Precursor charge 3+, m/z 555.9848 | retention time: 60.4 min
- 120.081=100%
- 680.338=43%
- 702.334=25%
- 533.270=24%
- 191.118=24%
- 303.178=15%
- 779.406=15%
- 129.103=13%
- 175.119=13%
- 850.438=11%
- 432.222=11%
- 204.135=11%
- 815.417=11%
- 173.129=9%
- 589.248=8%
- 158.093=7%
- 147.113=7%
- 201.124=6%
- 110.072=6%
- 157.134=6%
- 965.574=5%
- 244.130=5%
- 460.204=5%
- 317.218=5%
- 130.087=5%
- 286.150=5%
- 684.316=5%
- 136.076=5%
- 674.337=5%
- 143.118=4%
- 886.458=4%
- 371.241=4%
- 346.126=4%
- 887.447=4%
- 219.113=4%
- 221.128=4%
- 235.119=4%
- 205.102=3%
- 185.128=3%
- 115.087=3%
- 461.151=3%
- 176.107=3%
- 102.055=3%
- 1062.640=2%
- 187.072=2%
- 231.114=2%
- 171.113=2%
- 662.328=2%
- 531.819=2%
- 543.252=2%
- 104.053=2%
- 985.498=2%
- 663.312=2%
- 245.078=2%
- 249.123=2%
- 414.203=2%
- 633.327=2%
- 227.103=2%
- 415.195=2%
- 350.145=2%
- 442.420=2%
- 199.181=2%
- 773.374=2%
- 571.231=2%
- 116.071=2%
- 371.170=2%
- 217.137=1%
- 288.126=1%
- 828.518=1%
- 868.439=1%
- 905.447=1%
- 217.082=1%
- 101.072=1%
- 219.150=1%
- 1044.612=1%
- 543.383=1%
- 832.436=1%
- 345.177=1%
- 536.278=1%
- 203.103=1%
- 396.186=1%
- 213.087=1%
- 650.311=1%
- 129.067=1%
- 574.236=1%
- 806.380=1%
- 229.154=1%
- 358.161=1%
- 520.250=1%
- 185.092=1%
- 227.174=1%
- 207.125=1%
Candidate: AFSLANPHDAVLLLGK
Conf.: 0.99
Modified residues: none | Intensity explained: 36% | Bond coverage: 8 of 15 | Measured neutral mass: 1664.933 Da | Stretches of unproven order: A1-F2, S3-N6, D9-V11
Assigned peaks:
| m/z | ion |
|---|---|
| 120.081 | imm. F |
| 191.118 | a(2) |
| 129.103 | y(1)-H2O |
| 204.135 | y(2) |
| 147.113 | y(1) |
| 110.072 | imm. H |
| 965.574 | y(9) |
| 317.218 | y(3) |
| 130.087 | y(1)-NH3 |
| 219.113 | b(2) |
| 1062.640 | y(10) |
| 531.819 | y(10)^2 |
| 350.145 | int. PHD |
| 828.518 | y(8) |
| 1044.612 | y(10)-H2O |
| 543.383 | y(5) |
| 520.250 | int. PHDAV |
Likely co-fragmented peptide: KDTDELIAVFTEGAR [z=3] - y(1) 175.119, b(2) 244.130, y(3) 303.178, b(3) 345.177, y(4) 432.222, b(4) 460.204, y(5) 533.270, b(5) 589.248, y(6) 680.338, b(6) 702.334, y(7) 779.406, b(7) 815.417, y(8) 850.438

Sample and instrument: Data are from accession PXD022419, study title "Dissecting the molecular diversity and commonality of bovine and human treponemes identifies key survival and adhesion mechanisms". Conditions of this sample: material: cell pellet. Proteolysis: trypsin. Recorded on Q Exactive.